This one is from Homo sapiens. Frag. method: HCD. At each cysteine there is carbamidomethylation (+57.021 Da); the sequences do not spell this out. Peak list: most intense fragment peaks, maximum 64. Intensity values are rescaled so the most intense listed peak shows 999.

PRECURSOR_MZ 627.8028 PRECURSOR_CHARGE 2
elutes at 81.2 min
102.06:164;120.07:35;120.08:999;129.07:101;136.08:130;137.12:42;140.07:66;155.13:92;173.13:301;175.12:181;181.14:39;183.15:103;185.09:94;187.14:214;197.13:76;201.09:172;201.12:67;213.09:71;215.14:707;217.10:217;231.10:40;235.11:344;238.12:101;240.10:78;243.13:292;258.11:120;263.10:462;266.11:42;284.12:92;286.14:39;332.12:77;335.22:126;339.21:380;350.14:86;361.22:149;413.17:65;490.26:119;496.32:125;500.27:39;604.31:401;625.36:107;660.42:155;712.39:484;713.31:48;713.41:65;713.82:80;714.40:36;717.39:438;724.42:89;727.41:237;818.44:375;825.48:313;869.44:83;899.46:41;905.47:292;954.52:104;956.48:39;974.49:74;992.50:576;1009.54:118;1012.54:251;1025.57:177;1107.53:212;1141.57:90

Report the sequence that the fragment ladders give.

The precursor is at m/z 627.8028, its charge is 2+, and its neutral mass is 1253.591 Da.

Take water plus a proton (19.018) as the start and read the y series from the C-terminus:
y1 175.12: +156.10 = R
y3 361.22: +186.10 = a mass that would fit S + V
y4 490.26: +129.04 = E
y5 604.31: +114.05 = N
y6 717.39: +113.08 = L/I
y7 818.44: +101.05 = T
y8 905.47: +87.03 = S
y9 992.50: +87.03 = S
y10 1107.53: +115.03 = D
Going from the last y ion to the whole peptide (MH+): 147.07 = F

b fragments, read from the N-terminus, starting with one proton (1.007):
b2 263.10: +262.09 = a mass that would fit D + F, or M + M
b3 350.14: +87.04 = S

Combined: FDSSTLNE<186.10>R. These steps give only the mass of each gap. Read L as L or I.

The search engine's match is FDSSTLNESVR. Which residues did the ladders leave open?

- SV: calculated 186.100, observed 186.10
Calculated mass 1253.589 Da; observed 1253.591 Da.

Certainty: 0.99
Assignments:
102.06,imm(E)
120.08,imm(F)
175.12,y1
187.14,internal TL-CO
197.13,internal TL-H2O
215.14,internal TL
235.11,a2
263.10,b2
332.12,b3-H2O
350.14,b3
361.22,y3
490.26,y4
604.31,y5
717.39,y6
818.44,y7
905.47,y8
974.49,y9-H2O
992.50,y9
1107.53,y10